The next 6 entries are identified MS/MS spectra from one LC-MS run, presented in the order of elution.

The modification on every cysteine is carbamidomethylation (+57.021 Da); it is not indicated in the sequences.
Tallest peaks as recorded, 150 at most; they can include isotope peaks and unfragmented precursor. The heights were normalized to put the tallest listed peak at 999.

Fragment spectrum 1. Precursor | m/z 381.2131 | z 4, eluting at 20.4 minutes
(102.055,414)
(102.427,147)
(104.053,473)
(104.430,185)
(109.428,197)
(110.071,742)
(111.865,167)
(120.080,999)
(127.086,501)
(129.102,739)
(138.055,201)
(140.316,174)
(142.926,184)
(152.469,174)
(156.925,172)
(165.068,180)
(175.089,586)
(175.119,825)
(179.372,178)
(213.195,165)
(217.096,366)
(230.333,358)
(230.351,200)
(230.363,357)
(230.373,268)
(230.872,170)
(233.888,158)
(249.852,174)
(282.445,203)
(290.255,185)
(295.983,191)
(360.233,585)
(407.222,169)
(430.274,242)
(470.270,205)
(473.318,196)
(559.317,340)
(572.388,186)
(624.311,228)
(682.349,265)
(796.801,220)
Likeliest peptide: LRAEPDHMVLGKR
Confidence in the match: 0.99
Mods: none
Intensity explained: 35%
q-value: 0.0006
Fragment matches: 175.119 [y1]; 360.233 [y3]; 473.318 [y4]; 572.388 [y5]; 470.270 [b4]; 682.349 [b6]; 127.086 [b2-NH3^2+]; 102.055 [imm. E]; 104.053 [imm. M]; 110.071 [imm. H]

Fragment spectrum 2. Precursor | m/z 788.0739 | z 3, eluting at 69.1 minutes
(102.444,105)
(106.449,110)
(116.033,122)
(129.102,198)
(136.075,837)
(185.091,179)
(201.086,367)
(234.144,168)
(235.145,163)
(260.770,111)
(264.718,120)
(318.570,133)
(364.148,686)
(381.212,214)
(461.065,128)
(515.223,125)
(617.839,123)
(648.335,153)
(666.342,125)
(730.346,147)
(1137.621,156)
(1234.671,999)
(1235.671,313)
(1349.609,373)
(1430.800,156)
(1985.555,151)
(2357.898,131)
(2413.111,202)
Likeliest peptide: AEYVPSTPSPVPPSTPLLSAHSK
Confidence in the match: 0.90
Mods: none
Intensity explained: 65%
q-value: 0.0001
Fragment matches: 234.144 [y2]; 1137.621 [y11]; 1234.671 [y12]; 617.839 [y12^2+]; 1430.800 [y14]; 201.086 [b2]; 364.148 [b3]; 129.102 [y1-H2O]; 185.091 [internal PS]; 381.212 [internal PSPV]; 136.075 [imm. Y]; 1235.671 [y12 iso1]

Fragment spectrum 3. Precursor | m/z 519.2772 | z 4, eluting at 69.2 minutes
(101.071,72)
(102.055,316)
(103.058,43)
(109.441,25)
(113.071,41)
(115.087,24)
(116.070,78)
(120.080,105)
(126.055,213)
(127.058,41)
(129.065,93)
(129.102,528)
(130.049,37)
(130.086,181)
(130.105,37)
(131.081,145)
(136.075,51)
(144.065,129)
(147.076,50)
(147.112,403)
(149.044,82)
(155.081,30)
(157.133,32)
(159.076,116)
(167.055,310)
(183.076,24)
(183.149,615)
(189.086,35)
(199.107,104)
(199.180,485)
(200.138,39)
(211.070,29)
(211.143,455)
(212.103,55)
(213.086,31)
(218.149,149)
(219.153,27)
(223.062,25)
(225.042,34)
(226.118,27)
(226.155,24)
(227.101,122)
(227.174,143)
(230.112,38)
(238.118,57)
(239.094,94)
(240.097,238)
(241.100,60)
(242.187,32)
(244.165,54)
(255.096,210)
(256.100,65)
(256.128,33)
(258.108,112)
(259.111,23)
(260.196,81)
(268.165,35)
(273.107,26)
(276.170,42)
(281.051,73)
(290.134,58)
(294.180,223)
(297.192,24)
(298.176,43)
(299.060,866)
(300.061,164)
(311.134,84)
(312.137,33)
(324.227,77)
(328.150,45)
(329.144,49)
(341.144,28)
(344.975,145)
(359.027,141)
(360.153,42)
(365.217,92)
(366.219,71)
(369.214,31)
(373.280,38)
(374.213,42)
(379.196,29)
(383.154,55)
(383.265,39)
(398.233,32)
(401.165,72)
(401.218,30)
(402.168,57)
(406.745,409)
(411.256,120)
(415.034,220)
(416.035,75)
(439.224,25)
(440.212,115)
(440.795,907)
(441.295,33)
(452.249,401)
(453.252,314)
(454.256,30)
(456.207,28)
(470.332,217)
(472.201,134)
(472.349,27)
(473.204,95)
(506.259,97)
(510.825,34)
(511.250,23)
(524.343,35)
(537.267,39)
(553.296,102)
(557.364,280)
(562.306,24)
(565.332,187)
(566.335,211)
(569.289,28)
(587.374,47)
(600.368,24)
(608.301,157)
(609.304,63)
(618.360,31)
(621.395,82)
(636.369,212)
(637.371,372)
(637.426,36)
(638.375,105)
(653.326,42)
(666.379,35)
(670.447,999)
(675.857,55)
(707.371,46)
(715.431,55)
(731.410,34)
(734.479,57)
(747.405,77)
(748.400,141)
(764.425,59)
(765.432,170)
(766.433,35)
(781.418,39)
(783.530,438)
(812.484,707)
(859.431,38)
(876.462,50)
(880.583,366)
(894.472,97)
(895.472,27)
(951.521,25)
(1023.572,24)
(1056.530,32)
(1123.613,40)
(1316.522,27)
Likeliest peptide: EAEKPAVPETAGIKFPDFK
Confidence in the match: 0.90
Mods: none
Intensity explained: 14%
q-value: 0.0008
Fragment matches: 147.112 [y1]; 294.180 [y2]; 506.259 [y4]; 653.326 [y5]; 781.418 [y6]; 951.521 [y8]; 1123.613 [y10]; 562.306 [y10^2+]; 129.102 [y1-H2O]; 130.086 [y1-NH3]; 276.170 [y2-H2O]; 183.076 [b2-H2O]; 440.212 [b4-H2O]; 537.267 [b5-H2O]; 608.301 [b6-H2O]; 707.371 [b7-H2O]; 102.055 [a1]; 120.080 [imm. F]; 103.058 [a1 iso1]; 130.105 [y1-H2O iso1]; 609.304 [b6-H2O iso1]

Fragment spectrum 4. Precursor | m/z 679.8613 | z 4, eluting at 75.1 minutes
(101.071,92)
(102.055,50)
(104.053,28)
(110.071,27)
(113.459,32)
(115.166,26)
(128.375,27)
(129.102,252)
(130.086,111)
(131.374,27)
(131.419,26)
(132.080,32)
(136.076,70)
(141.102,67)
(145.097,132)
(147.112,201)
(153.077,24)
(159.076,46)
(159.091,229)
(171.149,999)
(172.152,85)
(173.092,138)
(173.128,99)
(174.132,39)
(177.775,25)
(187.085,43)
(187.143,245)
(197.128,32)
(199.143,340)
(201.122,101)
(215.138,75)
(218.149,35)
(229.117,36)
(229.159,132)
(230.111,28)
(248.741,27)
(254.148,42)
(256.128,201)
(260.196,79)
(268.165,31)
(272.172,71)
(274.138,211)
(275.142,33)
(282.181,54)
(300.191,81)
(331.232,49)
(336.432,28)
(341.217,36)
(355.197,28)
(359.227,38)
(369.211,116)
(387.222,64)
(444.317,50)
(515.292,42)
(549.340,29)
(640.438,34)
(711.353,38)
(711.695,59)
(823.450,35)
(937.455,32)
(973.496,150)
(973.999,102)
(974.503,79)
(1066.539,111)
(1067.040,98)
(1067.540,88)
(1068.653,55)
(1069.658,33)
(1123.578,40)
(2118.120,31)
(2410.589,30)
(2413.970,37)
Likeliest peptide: VVTATLWGEDADKFDGSRQPVLAIK
Confidence in the match: 0.90
Mods: none
Intensity explained: 75%
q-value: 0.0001
Fragment matches: 147.112 [y1]; 260.196 [y2]; 331.232 [y3]; 444.317 [y4]; 640.438 [y6]; 1068.653 [y10]; 973.496 [y18^2+]; 1066.539 [y19^2+]; 199.143 [b2]; 300.191 [b3]; 129.102 [y1-H2O]; 130.086 [y1-NH3]; 282.181 [b3-H2O]; 171.149 [a2]; 145.097 [internal TA-CO]; 173.092 [internal TA]; 173.128 [internal VT-CO]; 187.143 [internal TL-CO]; 197.128 [internal PV]; 201.122 [internal VT]; 215.138 [internal TL]; 256.128 [internal TAT-H2O]; 274.138 [internal TAT]; 387.222 [internal TATL]; 101.071 [imm. Q]; 102.055 [imm. E]; 159.091 [imm. W]; 172.152 [a2 iso1]; 275.142 [internal TAT iso1]; 973.999 [y18^2+ iso1]; 974.503 [y18^2+ iso2]; 1067.040 [y19^2+ iso1]; 1067.540 [y19^2+ iso2]; 1069.658 [y10 iso1]

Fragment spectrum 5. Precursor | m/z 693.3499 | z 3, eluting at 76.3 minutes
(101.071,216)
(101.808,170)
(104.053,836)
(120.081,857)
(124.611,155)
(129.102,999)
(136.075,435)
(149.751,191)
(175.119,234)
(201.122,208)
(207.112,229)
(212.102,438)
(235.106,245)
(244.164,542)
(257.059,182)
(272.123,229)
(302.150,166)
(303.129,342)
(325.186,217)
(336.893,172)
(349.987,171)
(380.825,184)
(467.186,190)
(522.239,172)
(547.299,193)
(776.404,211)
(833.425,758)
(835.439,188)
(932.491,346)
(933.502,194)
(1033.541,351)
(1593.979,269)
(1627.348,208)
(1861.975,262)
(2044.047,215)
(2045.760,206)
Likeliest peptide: SSAGISSMPNITVGTQVCLR
Confidence in the match: 0.90
Mods: only the fixed ones
Intensity explained: 35%
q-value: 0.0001
Fragment matches: 175.119 [y1]; 547.299 [y4]; 776.404 [y6]; 833.425 [y7]; 932.491 [y8]; 1033.541 [y9]; 303.129 [b4]; 325.186 [internal PNI]; 101.071 [imm. Q]; 104.053 [imm. M]; 933.502 [y8 iso1]

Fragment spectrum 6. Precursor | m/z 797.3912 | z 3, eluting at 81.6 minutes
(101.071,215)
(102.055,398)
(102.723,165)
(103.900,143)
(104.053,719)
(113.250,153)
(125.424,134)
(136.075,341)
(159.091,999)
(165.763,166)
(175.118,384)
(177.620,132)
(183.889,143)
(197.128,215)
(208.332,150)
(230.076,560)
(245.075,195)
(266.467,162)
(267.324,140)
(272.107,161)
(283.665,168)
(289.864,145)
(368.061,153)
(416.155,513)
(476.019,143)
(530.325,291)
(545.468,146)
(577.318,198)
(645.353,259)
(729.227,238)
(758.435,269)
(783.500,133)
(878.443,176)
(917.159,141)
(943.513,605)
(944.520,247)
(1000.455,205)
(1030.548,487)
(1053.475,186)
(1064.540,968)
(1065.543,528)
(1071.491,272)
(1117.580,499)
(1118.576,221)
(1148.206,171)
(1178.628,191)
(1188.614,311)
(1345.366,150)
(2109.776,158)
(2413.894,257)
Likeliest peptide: QLQGSIEDEAMASSGQIDLLER
Confidence in the match: 0.90
Mods: none
Intensity explained: 39%
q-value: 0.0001
Fragment matches: 175.118 [y1]; 530.325 [y4]; 645.353 [y5]; 758.435 [y6]; 943.513 [y8]; 1030.548 [y9]; 1117.580 [y10]; 1188.614 [y11]; 1000.455 [b9]; 1071.491 [b10]; 1053.475 [b10-H2O]; 101.071 [a1]; 102.055 [imm. E]; 104.053 [imm. M]; 944.520 [y8 iso1]; 1118.576 [y10 iso1]

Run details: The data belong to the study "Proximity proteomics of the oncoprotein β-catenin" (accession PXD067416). The sample derives from Homo sapiens. Experimental condition: strain: HEK293T; material: cells, streptavidin pull-down of biotinylated proteins; treatment: biotin; dose: 500 µM biotin; time: 0.5 h biotin labelling; medium: DMEM with 10% fetal bovine serum. Digestion enzyme: trypsin. Peptides were fragmented with HCD and the spectra were recorded on LTQ Orbitrap Velos.